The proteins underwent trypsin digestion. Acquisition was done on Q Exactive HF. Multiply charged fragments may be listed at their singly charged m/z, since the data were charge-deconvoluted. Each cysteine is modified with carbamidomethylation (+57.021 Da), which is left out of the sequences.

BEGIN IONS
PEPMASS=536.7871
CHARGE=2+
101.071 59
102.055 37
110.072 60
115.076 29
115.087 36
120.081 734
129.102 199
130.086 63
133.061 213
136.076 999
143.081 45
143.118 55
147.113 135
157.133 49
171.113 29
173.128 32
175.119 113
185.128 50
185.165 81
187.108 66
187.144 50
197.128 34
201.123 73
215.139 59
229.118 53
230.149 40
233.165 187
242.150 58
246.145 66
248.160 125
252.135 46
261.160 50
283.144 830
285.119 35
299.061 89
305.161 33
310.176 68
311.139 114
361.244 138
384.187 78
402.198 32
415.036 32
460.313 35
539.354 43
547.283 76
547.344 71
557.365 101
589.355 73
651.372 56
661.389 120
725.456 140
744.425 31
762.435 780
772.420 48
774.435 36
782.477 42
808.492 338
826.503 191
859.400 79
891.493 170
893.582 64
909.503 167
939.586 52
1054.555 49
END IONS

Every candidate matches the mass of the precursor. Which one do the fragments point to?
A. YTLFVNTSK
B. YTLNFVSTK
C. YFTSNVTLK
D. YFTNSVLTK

D fits best.

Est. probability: 99%
Interpreted peaks:
147.113  y1
248.160  y2
361.244  y3
460.313  y4
547.344  y5
661.389  y6
762.435  y7
909.503  y8
311.139  b2
129.102  y1-H2O
130.086  y1-NH3
230.149  y2-H2O
744.425  y7-H2O
891.493  y8-H2O
283.144  a2
384.187  a3
187.108  internal-SV
187.144  internal-LT-CO
197.128  internal-LT-H2O
215.139  internal-LT
402.198  internal-TNSV
120.081  immonium F
136.076  immonium Y